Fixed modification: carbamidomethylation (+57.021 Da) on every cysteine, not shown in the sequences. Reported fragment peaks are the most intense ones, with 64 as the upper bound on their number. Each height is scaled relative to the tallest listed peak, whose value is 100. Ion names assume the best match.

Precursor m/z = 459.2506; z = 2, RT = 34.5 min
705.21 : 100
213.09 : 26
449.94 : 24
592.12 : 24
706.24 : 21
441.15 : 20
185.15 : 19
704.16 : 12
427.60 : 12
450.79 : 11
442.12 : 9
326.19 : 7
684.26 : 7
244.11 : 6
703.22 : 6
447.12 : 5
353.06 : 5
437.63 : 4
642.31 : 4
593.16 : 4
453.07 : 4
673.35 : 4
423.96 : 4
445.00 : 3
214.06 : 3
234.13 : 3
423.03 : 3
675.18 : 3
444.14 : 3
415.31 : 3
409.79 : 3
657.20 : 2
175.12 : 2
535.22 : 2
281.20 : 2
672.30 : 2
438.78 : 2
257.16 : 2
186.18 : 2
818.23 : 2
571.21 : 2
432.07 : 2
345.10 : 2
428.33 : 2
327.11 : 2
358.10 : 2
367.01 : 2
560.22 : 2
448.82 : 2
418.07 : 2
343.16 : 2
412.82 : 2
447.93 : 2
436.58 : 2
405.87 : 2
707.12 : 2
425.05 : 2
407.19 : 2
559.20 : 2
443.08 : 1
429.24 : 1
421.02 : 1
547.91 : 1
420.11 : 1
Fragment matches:
a2: 185.15
b2: 213.09
y2: 234.13
b3: 326.19
y7(2+): 353.06
y8(2+): 409.79
precursor-18(2+): 449.94
y5: 535.22
y6: 592.12
y6 13C: 593.16
b7: 684.26
y7: 705.21
y7 13C: 706.24
Rank 1: VLLGDADSK
ID confidence: firm, 99%
Elemental formula: C39H68N10O15; Calculated mass: 916.4866 Da; Explained intensity: 58%; Bonds covered: 5 of 8; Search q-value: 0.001

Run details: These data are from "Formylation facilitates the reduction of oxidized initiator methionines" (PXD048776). Biological source: Escherichia coli. Sample details: method: C18 nanoLC, Orbitrap Fusion Lumos, positive mode, DDA CID. Peptides were generated by digestion with trypsin. Fragmentation technique: CID. The fragment scans are low resolution (about ±0.5 m/z).